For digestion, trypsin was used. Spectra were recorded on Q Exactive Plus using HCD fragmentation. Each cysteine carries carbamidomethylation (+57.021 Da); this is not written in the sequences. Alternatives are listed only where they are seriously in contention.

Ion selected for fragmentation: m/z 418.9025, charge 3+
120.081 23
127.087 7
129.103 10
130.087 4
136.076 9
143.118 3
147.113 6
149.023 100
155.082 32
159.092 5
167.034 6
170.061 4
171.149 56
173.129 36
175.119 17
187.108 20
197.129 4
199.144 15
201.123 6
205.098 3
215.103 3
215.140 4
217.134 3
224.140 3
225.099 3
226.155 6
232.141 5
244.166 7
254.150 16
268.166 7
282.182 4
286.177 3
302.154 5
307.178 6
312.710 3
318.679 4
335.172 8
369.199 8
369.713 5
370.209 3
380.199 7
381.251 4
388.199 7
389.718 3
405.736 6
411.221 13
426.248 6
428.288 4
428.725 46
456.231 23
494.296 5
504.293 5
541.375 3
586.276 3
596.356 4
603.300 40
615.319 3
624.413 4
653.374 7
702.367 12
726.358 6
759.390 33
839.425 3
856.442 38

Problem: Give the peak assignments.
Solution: y1 at 175.119; y2 at 232.141; y3 at 369.199; y4 at 456.231; y5 at 603.300; y5(2+) at 302.154; y6 at 702.367; y7 at 759.390; y7(2+) at 380.199; y8 at 856.442; y8(2+) at 428.725; b2 at 199.144; b3 at 286.177; y5-17 at 586.276; b3-18 at 268.166; b4-18 at 381.251; a2 at 171.149; int PG-28 at 127.087; int PG at 155.082; int SL-28 at 173.129; int VS at 187.108; int SL at 201.123; int SH at 225.099; int PGV at 254.150; immonium F at 120.081

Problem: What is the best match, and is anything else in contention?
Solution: VVSLPGVFSHGR
Posterior probability: 0.99